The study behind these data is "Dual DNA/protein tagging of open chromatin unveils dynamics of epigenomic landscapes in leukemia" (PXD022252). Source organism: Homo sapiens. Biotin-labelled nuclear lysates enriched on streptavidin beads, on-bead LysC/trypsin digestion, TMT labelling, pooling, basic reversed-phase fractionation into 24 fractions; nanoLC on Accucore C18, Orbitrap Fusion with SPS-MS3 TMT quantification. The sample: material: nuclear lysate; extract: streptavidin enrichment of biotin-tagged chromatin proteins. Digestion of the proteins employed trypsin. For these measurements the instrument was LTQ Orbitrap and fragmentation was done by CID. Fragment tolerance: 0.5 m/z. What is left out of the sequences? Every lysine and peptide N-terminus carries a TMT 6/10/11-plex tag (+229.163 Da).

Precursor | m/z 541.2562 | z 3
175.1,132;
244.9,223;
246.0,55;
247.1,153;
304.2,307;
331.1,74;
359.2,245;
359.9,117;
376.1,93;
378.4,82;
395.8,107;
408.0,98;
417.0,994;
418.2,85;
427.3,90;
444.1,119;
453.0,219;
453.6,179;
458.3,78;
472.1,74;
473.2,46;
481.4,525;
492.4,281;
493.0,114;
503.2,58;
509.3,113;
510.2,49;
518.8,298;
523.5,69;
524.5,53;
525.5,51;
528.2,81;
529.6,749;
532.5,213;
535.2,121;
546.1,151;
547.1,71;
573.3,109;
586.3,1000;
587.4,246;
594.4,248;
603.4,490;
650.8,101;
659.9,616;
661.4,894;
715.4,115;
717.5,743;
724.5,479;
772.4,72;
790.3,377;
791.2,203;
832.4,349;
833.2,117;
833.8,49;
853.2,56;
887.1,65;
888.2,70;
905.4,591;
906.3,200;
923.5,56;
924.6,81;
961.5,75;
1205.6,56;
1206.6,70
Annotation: 175.1 [y1], 304.2 [y2], 331.1 [y5²⁺], 395.8 [y6²⁺], 417.0 [b5²⁺ or y3], 453.0 [y7²⁺], 458.3 [b2], 481.4 [b6²⁺], 518.8 [y8²⁺], 528.2 [y4-H2O], 529.6 [b7-H2O²⁺], 535.2 [precursor-H2O³⁺], 546.1 [y4], 547.1 [y4 13C], 586.3 [b3], 587.4 [b3 13C], 594.4 [b8-H2O²⁺], 603.4 [b8²⁺], 650.8 [b9-H2O²⁺], 659.9 [b9²⁺], 661.4 [y5], 715.4 [b10-H2O²⁺], 717.5 [b4], 724.5 [b10²⁺], 772.4 [y6-H2O], 790.3 [y6], 791.2 [y6 13C], 832.4 [b5], 905.4 [y7], 906.3 [y7 13C], 961.5 [b6], 1205.6 [b8]
Best hit: LDQMDEDELER
Posterior probability: 99%
Modifications: only the fixed ones
Formula: C63[13C]4H109N16[15N]O27S
Theoretical neutral mass: 1620.7504 Da
Share of listed intensity explained: 76%
Bond coverage: 9 of 10
Taxon: Homo sapiens
Observed mass: 1620.747 Da